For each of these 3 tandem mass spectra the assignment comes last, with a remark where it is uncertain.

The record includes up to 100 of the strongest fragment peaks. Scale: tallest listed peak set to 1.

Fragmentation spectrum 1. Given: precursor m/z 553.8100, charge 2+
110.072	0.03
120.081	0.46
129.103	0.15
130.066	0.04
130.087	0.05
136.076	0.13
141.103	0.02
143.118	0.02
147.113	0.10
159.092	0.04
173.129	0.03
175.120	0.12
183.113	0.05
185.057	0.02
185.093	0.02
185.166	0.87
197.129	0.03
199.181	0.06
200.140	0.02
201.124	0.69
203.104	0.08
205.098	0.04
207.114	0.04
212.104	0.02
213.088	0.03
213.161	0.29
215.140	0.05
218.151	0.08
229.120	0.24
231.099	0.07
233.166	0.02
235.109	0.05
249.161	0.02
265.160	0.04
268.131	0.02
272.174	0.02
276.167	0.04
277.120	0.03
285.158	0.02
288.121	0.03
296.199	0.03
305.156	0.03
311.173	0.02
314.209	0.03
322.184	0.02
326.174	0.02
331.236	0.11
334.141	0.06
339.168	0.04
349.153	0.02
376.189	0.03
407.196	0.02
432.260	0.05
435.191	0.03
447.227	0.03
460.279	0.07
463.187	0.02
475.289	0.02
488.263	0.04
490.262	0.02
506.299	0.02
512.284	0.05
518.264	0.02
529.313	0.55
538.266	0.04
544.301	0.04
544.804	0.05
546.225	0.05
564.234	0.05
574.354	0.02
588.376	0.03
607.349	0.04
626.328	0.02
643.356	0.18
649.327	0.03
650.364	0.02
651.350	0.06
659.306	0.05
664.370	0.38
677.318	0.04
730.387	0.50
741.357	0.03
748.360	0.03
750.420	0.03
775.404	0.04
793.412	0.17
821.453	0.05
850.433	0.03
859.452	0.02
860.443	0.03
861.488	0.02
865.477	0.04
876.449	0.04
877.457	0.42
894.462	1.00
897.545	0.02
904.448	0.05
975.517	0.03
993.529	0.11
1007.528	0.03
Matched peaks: 120.081 imm. F; 129.103 y1-H2O; 130.087 y1-NH3; 147.113 y1; 185.166 a2; 200.140 y2-H2O; 201.124 y2-NH3; 203.104 int. TE-CO; 205.098 int. GF; 213.088 int. TE-H2O; 213.161 b2; 218.151 y2; 231.099 int. TE; 277.120 int. FE; 288.121 int. TEG; 296.199 b3-H2O; 314.209 b3; 331.236 y3; 334.141 int. EGF; 435.191 int. TEGF; 447.227 int. GFEL; 460.279 y4; 463.187 int. EGFE; 488.263 y9-H2O++; 544.804 precursor-H2O++; 607.349 y5; 664.370 y6; 775.404 y7-H2O; 793.412 y7; 876.449 y8-H2O; 894.462 y8; 975.517 y9-H2O; 993.529 y9
Ranking: {"IVTEGFELAK": "99%"}
Modifications: none
Bonds covered: 9 of 9
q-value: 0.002

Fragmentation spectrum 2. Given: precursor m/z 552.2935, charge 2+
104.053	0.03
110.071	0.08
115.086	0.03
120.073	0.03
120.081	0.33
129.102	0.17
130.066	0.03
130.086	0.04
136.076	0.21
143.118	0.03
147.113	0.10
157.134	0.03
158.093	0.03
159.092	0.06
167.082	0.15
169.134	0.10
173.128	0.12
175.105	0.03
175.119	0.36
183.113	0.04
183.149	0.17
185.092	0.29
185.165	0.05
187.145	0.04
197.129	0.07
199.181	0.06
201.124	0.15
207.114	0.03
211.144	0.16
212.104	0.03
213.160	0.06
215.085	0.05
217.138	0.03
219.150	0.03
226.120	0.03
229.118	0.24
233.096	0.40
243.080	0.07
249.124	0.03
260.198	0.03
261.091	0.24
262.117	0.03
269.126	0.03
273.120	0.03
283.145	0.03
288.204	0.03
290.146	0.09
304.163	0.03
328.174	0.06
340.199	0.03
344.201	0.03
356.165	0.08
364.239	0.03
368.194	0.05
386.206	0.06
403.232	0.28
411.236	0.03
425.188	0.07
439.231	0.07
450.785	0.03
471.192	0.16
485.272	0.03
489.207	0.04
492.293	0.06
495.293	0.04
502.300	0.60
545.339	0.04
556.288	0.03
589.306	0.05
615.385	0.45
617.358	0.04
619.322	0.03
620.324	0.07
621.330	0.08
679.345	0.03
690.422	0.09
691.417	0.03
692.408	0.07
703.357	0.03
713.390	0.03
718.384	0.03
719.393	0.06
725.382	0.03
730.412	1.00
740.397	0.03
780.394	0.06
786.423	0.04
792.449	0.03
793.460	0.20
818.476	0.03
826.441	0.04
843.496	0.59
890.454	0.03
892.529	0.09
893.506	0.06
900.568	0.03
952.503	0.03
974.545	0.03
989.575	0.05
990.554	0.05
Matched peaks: 104.053 imm. M; 158.093 y1-NH3; 175.119 y1; 185.165 int. IV-CO; 201.124 int. ID-CO; 213.160 int. IV; 229.118 int. ID; 233.096 a2; 243.080 b2-H2O; 261.091 b2; 273.120 y2-NH3; 290.146 y2; 356.165 b3-H2O; 386.206 y3-NH3; 403.232 y3; 471.192 b4-H2O; 485.272 y4-NH3; 489.207 b4; 502.300 y4; 615.385 y5; 713.390 y6-NH3; 730.412 y6; 843.496 y7; 974.545 y8
Ranking: {"EMIDIVLDR": "99%"}
Modifications: none
Bonds covered: 8 of 8
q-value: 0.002

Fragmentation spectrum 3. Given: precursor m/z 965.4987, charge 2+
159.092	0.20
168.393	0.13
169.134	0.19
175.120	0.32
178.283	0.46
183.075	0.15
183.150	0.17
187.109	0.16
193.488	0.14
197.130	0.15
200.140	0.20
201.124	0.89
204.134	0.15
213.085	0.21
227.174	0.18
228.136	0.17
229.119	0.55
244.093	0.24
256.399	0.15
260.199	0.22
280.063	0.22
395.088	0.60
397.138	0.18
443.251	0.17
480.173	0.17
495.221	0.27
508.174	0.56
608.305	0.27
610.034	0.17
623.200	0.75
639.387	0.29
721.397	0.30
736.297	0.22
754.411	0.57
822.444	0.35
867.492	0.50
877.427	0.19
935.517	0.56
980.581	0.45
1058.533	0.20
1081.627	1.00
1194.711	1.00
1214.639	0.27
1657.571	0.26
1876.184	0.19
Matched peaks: no assignments
Ranking: no confident match

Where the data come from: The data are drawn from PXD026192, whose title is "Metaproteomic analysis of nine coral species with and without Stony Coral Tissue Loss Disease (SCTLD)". Recorded for this sample: organism: Pseudodiploria strigosa; material: coral nubbin (tissue with skeleton). Proteins were proteolysed with trypsin. These spectra were measured on Orbitrap Fusion Lumos.